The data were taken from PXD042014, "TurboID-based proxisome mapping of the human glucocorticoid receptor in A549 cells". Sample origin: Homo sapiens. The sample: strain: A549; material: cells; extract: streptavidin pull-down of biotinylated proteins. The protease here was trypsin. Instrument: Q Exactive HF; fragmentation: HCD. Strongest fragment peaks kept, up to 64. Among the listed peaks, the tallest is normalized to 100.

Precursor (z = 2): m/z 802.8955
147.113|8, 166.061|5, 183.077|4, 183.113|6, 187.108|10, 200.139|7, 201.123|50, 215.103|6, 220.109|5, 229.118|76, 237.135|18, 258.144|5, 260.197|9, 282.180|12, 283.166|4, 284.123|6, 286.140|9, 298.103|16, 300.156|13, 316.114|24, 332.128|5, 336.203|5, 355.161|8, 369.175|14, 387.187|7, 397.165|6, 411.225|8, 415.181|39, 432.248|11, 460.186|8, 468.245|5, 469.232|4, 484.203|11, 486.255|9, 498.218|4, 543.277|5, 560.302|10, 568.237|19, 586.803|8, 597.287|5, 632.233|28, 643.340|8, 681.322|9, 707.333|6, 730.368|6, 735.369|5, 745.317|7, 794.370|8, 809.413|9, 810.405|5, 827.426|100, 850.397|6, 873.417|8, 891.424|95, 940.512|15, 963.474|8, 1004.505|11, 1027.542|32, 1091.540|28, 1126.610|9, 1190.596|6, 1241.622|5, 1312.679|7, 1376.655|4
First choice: VEADVSLPSM(ox)QGDLK, firm
Calculated mass: 1603.7763 Da
Precursor mass error: +0.1 ppm
Explained intensity: 76%
Cleavages seen: 12 of 14
From protein: Protein AHNAK2 (AHNAK2, Q8IVF2)
Species: Homo sapiens
Order not fixed by the main ion series: V1-E2, G12-D13
Fragment assignments: y8-CH4SO (827.426) | y8 (891.424) | b2 (229.118) | a2 (201.123) | b4 (415.181) | y10-CH4SO (1027.542) | y10 (1091.540) | int PSM(ox)QGD (632.233) | int EAD (316.114) | int EAD-H2O (298.103) | y9-CH4SO (940.512) | b3 (300.156) | y4 (432.248) | y9 (1004.505) | int VS (187.108) | y5 (560.302) | y11-CH4SO (1126.610) | y2 (260.197) | int ADV (286.140) | y11-H2O 2+ (586.803) | y6-CH4SO (643.340) | int PSM(ox)Q (460.186) | y8-H2O (873.417) | y1 (147.113) | y7 (794.370) | a4 (387.187) | y13-CH4SO (1312.679) | y7-CH4SO (730.368) | b4-H2O (397.165) | int DV (215.103) | y6 (707.333) | y11 (1190.596) | y5-NH3 (543.277) | int PSM(ox) (332.128) | y13 (1376.655)